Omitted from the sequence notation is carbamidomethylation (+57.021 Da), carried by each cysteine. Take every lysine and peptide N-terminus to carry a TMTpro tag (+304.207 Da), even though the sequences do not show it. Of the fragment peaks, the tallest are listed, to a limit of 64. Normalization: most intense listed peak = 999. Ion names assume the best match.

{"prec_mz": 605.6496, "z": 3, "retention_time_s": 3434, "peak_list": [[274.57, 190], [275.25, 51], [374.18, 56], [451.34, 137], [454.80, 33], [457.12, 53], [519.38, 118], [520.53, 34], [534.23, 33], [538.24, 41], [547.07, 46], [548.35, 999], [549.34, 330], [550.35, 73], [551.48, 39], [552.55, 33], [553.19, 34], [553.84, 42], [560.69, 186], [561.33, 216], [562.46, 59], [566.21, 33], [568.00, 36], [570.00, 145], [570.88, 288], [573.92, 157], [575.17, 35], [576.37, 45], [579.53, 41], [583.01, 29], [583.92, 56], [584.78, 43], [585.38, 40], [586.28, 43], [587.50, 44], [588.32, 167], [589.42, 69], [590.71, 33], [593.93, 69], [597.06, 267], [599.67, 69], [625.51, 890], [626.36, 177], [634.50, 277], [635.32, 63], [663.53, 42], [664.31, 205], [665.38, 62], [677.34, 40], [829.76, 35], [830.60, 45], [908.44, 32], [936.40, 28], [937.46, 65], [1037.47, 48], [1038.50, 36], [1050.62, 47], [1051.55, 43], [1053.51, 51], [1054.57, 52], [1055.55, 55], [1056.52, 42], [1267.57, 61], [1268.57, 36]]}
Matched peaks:
* 548.35 = y(2)+
* 625.51 = b(8)-H2O++
* 549.34 = y(2)+ M+1
* 634.50 = b(8)++
* 664.31 = b(3)+
* 274.57 = y(2)++
* 560.69 = b(7)-H2O++
* 570.00 = b(7)++
* 451.34 = y(1)+
* 519.38 = b(6)++
* 665.38 = b(3)+ M+1
* 1267.57 = b(8)+
* 1054.57 = y(6)+
* 1037.47 = b(6)+
* 576.37 = y(7)++
* 677.34 = y(3)+
* 1268.57 = b(8)+ M+1
* 1038.50 = b(6)+ M+1
* 908.44 = b(5)+
Best candidate: TEEPM[Oxidation]ETEPK
Probability: 99%
Modifications: oxidation on M5; Precursor mass error: +0.3 ppm; Share of listed intensity explained: 56%; Species: Homo sapiens; Order taken from the database: T1-E3

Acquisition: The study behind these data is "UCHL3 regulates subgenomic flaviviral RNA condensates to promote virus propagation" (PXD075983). The sample derives from Homo sapiens. Recorded for this sample: strain: HEK293; material: streptavidin pulldown of cell lysate; extract: biotinylated proteins (BASU proximity labelling, streptavidin enrichment); mixed conditions: ZIKV sfRNA-BoxB or control RNA motif, Zika virus or mock infection. Peptides were generated by digestion with trypsin. Acquisition details: instrument Q Exactive HF, fragmentation CID. Expect fragment mass errors of up to 0.5 m/z.